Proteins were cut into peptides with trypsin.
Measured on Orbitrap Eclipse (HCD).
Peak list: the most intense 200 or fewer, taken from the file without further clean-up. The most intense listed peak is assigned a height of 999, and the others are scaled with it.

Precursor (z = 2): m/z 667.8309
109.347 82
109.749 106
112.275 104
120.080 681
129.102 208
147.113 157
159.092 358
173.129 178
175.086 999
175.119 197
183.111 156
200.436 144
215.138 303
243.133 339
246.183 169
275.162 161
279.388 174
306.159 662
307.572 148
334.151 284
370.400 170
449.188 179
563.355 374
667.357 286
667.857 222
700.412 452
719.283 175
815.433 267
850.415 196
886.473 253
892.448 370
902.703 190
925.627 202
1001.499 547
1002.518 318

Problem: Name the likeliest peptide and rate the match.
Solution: {"FWDAN[Deamidated]HFGLVK": "confident, 99%"}

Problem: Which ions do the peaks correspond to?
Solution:
- imm F, 120.080
- y1-18, 129.102
- y1, 147.113
- imm W, 159.092
- y2, 246.183
- a2, 306.159
- b2, 334.151
- b3, 449.188
- y5, 563.355
- y6, 700.412
- y7, 815.433
- y8, 886.473
- y9, 1001.499

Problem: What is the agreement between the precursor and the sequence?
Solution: The m/z calculates to 667.8300, so the error is +1.3 ppm.

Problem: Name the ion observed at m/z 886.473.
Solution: The peak at m/z 886.473 comes from y8, that is, the last 8 residues (ANHFGLVK), charge 1+.

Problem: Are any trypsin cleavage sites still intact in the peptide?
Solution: Missed sites: 0.

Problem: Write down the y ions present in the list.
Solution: y1, y2, y5, y6, y7, y8 and y9.